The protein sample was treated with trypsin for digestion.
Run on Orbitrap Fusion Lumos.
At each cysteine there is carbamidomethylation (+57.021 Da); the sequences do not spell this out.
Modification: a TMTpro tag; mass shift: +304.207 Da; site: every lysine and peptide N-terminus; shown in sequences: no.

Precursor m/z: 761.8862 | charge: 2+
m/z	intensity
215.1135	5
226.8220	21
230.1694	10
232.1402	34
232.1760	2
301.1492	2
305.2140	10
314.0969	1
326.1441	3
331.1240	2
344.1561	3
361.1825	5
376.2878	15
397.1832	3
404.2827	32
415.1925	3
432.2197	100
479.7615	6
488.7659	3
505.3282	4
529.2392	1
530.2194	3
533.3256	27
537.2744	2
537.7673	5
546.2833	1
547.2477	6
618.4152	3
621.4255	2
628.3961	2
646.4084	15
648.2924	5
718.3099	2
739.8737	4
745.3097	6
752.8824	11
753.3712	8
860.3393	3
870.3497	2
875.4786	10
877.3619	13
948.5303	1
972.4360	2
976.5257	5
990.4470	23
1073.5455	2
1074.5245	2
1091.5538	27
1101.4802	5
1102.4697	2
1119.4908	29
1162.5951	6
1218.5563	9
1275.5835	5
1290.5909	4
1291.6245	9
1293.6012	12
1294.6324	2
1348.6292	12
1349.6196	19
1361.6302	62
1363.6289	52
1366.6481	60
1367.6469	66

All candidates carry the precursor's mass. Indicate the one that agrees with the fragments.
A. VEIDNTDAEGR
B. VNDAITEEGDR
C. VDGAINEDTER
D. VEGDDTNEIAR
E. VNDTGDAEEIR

Choice A (VEIDNTDAEGR).

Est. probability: 99%
Peaks accounted for: 232.1402 y2 +GR, 361.1825 y3 +E, 432.2197 y4 +A, 547.2477 y5 +D, 648.2924 y6 +T, 877.3619 y8 +DN, 990.4470 y9 +I, 1119.4908 y10 +E, 404.2827 b1 +V, 533.3256 b2 +E, 646.4084 b3 +I, 875.4786 b5 +DN, 976.5257 b6 +T, 1091.5538 b7 +D, 1162.5951 b8 +A, 1291.6245 b9 +E, 215.1135 y2-NH3, 344.1561 y3-NH3, 415.1925 y4-NH3, 529.2392 y5-H2O, 530.2194 y5-NH3, 745.3097 y7-NH3, 860.3393 y8-NH3, 972.4360 y9-H2O, 1101.4802 y10-H2O, 1102.4697 y10-NH3, 628.3961 b3-H2O, 1073.5455 b7-H2O, 1074.5245 b7-NH3, 376.2878 a1, 505.3282 a2, 618.4152 a3, 948.5303 a6, 752.8824 parent-H2O++, 753.3712 parent-NH3++, 331.1240 int. DNT, 305.2140 whole tag